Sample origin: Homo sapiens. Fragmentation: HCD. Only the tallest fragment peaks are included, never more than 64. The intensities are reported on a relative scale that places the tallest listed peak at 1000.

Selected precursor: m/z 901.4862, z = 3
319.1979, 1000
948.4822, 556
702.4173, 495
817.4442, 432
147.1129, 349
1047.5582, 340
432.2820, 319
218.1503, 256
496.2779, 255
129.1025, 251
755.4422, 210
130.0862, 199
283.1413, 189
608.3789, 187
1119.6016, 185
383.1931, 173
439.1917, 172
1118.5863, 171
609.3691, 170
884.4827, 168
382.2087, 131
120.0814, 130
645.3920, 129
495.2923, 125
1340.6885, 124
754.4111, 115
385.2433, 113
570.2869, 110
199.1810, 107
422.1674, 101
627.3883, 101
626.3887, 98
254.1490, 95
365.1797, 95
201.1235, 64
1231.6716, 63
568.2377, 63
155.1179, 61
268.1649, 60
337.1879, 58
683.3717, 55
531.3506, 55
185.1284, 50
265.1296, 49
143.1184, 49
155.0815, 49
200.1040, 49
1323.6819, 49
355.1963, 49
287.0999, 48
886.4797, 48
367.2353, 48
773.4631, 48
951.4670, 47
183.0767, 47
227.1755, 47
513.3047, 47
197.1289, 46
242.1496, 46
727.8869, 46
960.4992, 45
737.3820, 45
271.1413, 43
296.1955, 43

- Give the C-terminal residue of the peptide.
  Lysine, i.e. K.

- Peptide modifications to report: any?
  No modifications to list.

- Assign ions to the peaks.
  120.0814 imm F, 129.1025 y1-18, 130.0862 y1-17, 147.1129 y1, 183.0767 b2-17, 185.1284 int(LA), 199.1810 int(LL-28), 200.1040 b2, 201.1235 y2-17, 218.1503 y2, 227.1755 int(LL), 271.1413 int(GNV), 283.1413 b3-18, 287.0999 int(DGN), 319.1979 y3, 382.2087 b4-18, 383.1931 b4-17, 385.2433 int(ATVL), 432.2820 y4, 495.2923 b5-18, 496.2779 b5-17, 513.3047 b5, 531.3506 y5, 570.2869 int(PSNGTL), 608.3789 b6-18, 626.3887 b6, 627.3883 y6-18, 645.3920 y6, 702.4173 y7, 755.4422 b7-18, 773.4631 b7, 817.4442 y8, 884.4827 b8-18, 948.4822 y9, 1047.5582 y10, 1118.5863 y11, 1231.6716 y12, 1340.6885 b13-18

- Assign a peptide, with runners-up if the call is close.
  QATVLLFEPSNGTLLAVMDGNVITAK (99%)

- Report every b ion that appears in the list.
  b2, b5, b6 and b7.